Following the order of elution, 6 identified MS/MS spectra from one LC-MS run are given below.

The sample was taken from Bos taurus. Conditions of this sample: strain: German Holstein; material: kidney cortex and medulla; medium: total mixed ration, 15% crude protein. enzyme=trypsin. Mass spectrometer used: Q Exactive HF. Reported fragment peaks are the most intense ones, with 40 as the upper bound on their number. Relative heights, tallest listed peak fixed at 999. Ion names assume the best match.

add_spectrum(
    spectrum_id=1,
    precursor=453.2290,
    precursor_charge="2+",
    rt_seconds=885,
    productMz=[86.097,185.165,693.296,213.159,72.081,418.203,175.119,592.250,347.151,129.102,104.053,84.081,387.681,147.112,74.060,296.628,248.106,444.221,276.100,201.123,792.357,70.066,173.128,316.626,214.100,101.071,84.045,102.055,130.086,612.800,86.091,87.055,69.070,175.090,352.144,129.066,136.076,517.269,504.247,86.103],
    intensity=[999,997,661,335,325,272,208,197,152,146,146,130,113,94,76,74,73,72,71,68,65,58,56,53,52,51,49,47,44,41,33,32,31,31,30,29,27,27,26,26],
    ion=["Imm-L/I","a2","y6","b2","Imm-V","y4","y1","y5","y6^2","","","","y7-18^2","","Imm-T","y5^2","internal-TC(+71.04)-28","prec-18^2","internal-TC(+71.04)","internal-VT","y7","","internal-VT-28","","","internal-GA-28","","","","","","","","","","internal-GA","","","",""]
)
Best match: IVTC(+71.04)GADR
Estimated confidence: 0.99
Mods: propionamide on C4
Source protein: Actin-related protein 2/3 complex subunit 1A (ARPC1A, Q1JP79)
Neutral mass: 904.443 Da

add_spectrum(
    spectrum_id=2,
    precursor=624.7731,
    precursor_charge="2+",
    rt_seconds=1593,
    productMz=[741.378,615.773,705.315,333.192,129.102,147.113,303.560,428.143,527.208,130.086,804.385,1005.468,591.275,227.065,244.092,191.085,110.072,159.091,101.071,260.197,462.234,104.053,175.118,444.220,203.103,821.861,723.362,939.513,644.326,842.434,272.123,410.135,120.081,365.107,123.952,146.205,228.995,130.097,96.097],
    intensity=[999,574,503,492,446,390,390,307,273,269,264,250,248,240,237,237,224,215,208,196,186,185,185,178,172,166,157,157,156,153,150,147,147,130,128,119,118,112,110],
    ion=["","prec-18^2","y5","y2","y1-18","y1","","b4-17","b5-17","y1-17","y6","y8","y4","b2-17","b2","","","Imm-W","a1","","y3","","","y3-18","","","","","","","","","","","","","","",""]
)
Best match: QDSNVNEEWK
Estimated confidence: 0.90
Mods: none
Source protein: Phosphoinositide 3-kinase regulatory subunit 4 (PIK3R4, A6QLW1)
Neutral mass: 1247.532 Da

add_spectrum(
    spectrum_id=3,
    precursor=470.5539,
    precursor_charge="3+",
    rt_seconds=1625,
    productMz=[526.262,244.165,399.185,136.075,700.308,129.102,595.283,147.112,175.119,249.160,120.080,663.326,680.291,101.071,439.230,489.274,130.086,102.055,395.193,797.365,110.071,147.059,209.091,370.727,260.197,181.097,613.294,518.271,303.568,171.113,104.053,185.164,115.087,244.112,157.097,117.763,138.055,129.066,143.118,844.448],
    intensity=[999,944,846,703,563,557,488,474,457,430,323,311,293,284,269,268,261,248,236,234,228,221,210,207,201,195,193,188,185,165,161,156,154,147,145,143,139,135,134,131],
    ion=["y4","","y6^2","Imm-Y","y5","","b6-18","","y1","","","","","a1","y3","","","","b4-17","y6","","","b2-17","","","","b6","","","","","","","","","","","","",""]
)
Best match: QPVSSNPC(+71.04)SYTR
Estimated confidence: 0.90
Mods: propionamide on C8
Source protein: Low-density lipoprotein receptor-related protein 2 (LRP2, F1N6H1)
Neutral mass: 1408.640 Da

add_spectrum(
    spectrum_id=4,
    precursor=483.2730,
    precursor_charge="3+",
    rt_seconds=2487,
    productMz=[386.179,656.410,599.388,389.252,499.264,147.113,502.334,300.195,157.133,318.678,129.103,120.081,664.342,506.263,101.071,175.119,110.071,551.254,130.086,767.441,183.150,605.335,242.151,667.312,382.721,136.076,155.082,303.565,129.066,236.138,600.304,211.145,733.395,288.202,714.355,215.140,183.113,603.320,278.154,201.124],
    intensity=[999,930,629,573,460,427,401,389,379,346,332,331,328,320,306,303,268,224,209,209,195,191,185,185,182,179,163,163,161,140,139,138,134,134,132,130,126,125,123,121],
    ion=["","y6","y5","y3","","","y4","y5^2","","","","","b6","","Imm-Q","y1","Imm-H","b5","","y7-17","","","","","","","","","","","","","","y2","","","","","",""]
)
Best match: VQHEGLQGPLTLR
Estimated confidence: 0.99
Mods: none
Neutral mass: 1446.797 Da
Probably mixed in: RNDITNQVDLMK, charge 3, m/z 482.92; its peaks: y1 147.113, y2 278.154, b3 386.179, b4 499.264, y4 506.263, y5 605.335, b6 714.355, y6 733.395

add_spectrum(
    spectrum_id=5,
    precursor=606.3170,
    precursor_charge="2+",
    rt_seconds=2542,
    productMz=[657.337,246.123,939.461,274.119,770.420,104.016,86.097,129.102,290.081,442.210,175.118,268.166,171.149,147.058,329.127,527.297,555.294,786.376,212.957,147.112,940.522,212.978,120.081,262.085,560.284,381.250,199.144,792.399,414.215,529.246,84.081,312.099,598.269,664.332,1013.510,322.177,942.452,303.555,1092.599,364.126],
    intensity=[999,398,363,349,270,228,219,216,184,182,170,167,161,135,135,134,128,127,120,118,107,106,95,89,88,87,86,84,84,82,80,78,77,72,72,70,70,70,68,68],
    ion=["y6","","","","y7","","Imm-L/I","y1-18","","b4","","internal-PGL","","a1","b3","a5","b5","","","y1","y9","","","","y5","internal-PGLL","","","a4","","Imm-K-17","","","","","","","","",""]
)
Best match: C(+71.04)PGLLPPGQMK
Estimated confidence: 0.99
Mods: propionamide on C1
Source protein: 5-hydroxyisourate hydrolase (URAH, A0A3Q1MKT2)
Neutral mass: 1210.619 Da

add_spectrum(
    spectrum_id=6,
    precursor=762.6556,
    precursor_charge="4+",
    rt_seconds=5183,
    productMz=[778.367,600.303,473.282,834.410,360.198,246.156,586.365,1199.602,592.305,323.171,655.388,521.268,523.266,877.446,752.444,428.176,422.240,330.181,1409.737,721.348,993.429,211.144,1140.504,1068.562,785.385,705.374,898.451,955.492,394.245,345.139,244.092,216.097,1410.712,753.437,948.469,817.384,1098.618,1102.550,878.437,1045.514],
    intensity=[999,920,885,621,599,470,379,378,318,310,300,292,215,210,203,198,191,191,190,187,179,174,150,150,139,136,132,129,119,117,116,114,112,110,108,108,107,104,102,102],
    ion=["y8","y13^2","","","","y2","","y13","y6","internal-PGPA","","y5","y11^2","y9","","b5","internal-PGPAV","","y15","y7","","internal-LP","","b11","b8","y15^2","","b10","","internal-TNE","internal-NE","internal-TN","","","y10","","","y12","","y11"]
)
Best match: GPDSAPFLLGLLTNELPLPGPAVGEASTSAR
Estimated confidence: 0.99
Mods: none
Source protein: Iron-sulfur cluster assembly factor IBA57, mitochondrial (IBA57, E1BC94)
Neutral mass: 3046.593 Da